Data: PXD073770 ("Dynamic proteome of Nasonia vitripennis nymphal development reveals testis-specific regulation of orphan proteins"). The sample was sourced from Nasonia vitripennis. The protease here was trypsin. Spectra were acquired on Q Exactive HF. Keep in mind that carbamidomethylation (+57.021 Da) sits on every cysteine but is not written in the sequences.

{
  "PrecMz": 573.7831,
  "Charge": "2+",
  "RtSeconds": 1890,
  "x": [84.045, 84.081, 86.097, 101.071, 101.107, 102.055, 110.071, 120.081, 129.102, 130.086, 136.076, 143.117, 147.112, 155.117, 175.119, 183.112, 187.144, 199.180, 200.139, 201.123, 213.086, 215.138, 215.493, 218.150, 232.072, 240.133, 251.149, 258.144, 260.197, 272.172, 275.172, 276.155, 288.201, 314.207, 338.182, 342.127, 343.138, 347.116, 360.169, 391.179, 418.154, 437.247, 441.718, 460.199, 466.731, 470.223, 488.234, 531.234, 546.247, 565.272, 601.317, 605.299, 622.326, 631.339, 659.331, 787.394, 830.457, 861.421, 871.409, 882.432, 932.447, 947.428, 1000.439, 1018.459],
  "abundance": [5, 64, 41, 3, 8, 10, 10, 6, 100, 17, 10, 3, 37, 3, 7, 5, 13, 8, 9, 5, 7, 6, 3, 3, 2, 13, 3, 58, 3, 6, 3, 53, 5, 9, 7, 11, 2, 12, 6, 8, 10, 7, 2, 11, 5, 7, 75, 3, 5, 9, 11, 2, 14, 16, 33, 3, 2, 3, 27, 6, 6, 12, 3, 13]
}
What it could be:
1. KACWIPDEK, high
Calculated mass: 1145.5539 Da | Precursor mass error: -2.0 ppm | Matched intensity: 80% | Bond coverage: 8 of 8 | Order taken from the database: none
Annotated peaks: y1 at 147.112, y2 at 276.155, y3 at 391.179, y4 at 488.234, y5 at 601.317, y6 at 787.394, y7 at 947.428, y8 at 1018.459, b2 at 200.139, b3 at 360.169, b4 at 546.247, b5 at 659.331, b7 at 871.409, y1-H2O at 129.102, y1-NH3 at 130.086, y2-H2O at 258.144, y4-H2O at 470.223, b2-NH3 at 183.112, b3-NH3 at 343.138, a1 at 101.107, a5 at 631.339, precursor-NH3 2+ at 565.272, PD internal at 213.086, AC internal at 232.072, PDE internal at 342.127, CW internal at 347.116, ACW internal at 418.154, CWI internal at 460.199, ACWI internal at 531.234, imm. E-H2O at 84.045, imm. K-NH3 at 84.081, imm. L/I at 86.097, imm. E at 102.055